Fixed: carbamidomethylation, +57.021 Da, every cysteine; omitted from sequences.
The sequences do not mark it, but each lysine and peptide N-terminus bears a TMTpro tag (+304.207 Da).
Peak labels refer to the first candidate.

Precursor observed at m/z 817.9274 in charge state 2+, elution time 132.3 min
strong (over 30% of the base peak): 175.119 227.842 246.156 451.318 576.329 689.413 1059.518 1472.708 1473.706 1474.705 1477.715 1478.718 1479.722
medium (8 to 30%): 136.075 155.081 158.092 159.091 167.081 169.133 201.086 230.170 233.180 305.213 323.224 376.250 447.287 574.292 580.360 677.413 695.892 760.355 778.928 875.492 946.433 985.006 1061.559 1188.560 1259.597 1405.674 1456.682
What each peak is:
y1 +R	175.119
y2 +A	246.156
y5 +QAE	574.292
y7 +GE	760.355
y8 +W	946.433
y9 +L	1059.518
y10 +E	1188.560
y11 +A	1259.597
b1 +A	376.250
b2 +A	447.287
b3 +E	576.329
b4 +L	689.413
b5 +W	875.492
b7 +GE	1061.559
y1-NH3	158.092
imm. W	159.091
cleaved tag	305.213
Ranking:
1. AAELWGEQAEAR	99%
Formula: C65[13C]7H112N18[15N]2O23
Monoisotopic mass: 1633.8385 Da
Precursor error: +1.1 ppm
Matched intensity: 39%
Cleavages seen: 8 of 11
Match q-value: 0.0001
Protein's organism: Homo sapiens
Observed mass: 1633.840 Da

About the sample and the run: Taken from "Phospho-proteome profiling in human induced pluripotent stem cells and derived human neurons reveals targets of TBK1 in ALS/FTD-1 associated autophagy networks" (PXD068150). Origin (species): Homo sapiens. Recorded for this sample: method: TMTpro 18-plex, Orbitrap HCD MS2. Protein digestion was performed with trypsin. The data were collected using HCD fragmentation.